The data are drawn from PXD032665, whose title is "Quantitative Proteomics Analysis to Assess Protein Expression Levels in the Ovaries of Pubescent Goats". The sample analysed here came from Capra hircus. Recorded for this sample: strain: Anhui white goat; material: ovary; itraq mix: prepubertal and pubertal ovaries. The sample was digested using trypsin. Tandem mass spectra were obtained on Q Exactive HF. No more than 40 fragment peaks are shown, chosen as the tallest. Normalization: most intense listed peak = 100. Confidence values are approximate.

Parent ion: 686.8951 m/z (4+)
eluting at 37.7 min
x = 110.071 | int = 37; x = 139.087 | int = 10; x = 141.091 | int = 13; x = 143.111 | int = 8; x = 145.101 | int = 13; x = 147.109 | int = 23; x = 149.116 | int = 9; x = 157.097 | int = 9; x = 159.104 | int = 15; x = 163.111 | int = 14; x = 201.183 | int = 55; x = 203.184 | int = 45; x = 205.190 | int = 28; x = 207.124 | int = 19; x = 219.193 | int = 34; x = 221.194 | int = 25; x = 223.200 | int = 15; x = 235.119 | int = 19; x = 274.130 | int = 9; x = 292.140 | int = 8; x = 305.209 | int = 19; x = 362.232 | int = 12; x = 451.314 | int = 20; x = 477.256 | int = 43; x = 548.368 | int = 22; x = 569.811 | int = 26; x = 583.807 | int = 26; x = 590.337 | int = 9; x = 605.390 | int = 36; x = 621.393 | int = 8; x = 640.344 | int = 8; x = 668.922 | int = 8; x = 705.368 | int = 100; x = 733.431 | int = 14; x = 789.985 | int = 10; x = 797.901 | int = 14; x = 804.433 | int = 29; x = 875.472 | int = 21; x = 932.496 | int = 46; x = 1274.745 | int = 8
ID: [iTRAQ8plex]-GDLDVAGPHLEGELK[iTRAQ8plex]GPK[iTRAQ8plex]
Certainty: confident, 99%
Mods: an iTRAQ 8-plex tag on the N-terminus, an iTRAQ 8-plex tag on K15 and an iTRAQ 8-plex tag on K18
Calculated mass: 2743.5637 Da
Bonds covered: 14 of 17
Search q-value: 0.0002
Neutral mass: 2743.551 Da
Order not shown by the fragments: P8-H9, G12-E13, L14-K15
Peaks accounted for: 110.071 -> Imm-H; 207.124 -> internal PH-CO; 235.119 -> internal PH; 292.140 -> internal GPH; 305.209 -> intact tag; 362.232 -> b1; 451.314 -> y1; 477.256 -> b2; 548.368 -> y2; 583.807 -> b9++; 590.337 -> b3; 605.390 -> y3; 640.344 -> b10++; 668.922 -> y7++; 705.368 -> b4; 733.431 -> y8++; 789.985 -> y9++; 797.901 -> b13++; 804.433 -> b5; 875.472 -> b6; 932.496 -> b7